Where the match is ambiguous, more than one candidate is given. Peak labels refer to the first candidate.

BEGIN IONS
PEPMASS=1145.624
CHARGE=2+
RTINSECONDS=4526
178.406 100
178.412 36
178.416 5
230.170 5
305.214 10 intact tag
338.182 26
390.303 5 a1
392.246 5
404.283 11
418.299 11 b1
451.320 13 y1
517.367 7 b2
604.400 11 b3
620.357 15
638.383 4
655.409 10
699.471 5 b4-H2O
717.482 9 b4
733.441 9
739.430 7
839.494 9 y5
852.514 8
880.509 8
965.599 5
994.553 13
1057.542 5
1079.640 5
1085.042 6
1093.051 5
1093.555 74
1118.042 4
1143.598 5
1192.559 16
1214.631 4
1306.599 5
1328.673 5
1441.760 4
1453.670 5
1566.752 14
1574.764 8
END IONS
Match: [TMTpro]-IVSLPEC[Carbamidomethyl]FNSPYGAK[TMTpro]
Posterior probability: 90%
Other possibilities: nothing close
Mods: a TMTpro tag on the N-terminus, carbamidomethylation on C7 and a TMTpro tag on K15
Molecular formula: C92[13C]14H166N20[15N]4O29S

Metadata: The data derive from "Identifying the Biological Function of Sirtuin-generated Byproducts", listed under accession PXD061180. The sample was taken from Homo sapiens. Sample conditions: strain: HCT116; material: cell lysate; extract: soluble fraction after 48-58 °C heat gradient; multiplexed treatments: water control, O-acetyl-ADP-ribose, ADP-ribose, nicotinamide, NAD, AMP (1 mM each). Digestion: trypsin. Instrument: Orbitrap Fusion Lumos (fragmentation by HCD).